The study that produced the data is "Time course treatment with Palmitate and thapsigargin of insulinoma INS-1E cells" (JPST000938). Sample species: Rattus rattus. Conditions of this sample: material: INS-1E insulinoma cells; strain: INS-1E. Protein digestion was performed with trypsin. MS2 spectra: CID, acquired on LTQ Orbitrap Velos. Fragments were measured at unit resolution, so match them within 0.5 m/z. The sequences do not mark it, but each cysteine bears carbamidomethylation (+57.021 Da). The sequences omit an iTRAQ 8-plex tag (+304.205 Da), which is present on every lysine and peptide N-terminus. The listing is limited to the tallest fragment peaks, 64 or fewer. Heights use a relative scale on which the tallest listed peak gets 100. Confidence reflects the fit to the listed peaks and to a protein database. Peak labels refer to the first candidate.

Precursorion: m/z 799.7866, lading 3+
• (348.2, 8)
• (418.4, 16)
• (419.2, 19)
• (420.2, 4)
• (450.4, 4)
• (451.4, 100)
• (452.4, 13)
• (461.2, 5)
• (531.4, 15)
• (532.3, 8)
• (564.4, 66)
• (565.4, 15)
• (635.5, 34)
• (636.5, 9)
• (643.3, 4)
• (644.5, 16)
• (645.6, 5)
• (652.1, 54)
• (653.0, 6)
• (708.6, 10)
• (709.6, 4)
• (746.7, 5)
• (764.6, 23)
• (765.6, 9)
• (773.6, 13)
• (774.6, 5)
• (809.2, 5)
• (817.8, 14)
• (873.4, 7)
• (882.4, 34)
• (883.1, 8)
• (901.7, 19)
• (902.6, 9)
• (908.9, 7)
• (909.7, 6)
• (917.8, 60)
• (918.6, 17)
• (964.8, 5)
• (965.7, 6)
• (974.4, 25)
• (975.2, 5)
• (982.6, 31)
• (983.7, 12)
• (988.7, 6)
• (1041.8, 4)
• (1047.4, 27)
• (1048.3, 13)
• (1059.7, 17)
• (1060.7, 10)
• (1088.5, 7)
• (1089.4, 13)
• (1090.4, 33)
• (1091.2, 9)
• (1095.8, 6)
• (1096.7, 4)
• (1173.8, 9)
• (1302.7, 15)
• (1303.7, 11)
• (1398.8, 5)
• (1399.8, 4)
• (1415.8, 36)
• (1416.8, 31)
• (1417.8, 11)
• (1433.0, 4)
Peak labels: 451.4 -> y1 +K | 564.4 -> y2 +I | 635.5 -> y3 +A | 764.6 -> y4 +E | 982.6 -> y5 +W(diox) | 1095.8 -> y6 +I | 418.4 -> b1 +L | 531.4 -> b2 +L | 644.5 -> b3 +L | 773.6 -> b4 +E | 901.7 -> b5 +Q | 988.7 -> b6 +S | 1059.7 -> b7 +A | 1173.8 -> b8 +N | 1302.7 -> b9 +E | 652.1 -> b9++ | 1415.8 -> b10 +I | 708.6 -> b10++ | 817.8 -> b11++ +W(diox) | 882.4 -> b12++ +E | 917.8 -> b13++ +A | 974.4 -> b14++ +I | 746.7 -> y4-H2O | 1398.8 -> b10-NH3 | 452.4 -> y1 iso1 | 565.4 -> y2 iso1 | 636.5 -> y3 iso1 | 645.6 -> b3 iso1 | 765.6 -> y4 iso1 | 774.6 -> b4 iso1 | 902.6 -> b5 iso1 | 983.7 -> y5 iso1 | 1060.7 -> b7 iso1 | 1096.7 -> y6 iso1 | 1303.7 -> b9 iso1 | 1399.8 -> b10-NH3 iso1 | 1416.8 -> b10 iso1
Possible identities:
1) LLLEQSANEIW(diox)EAIK - highly likely
Modified residues: dioxidation on W11
Formula: C94[13C]14H177N25[15N]2O33
Calculated monoisotopic mass: 2396.3412 Da
Mass error: -1.4 ppm
Intensity explained: 75%
Order not fixed by the main ion series: none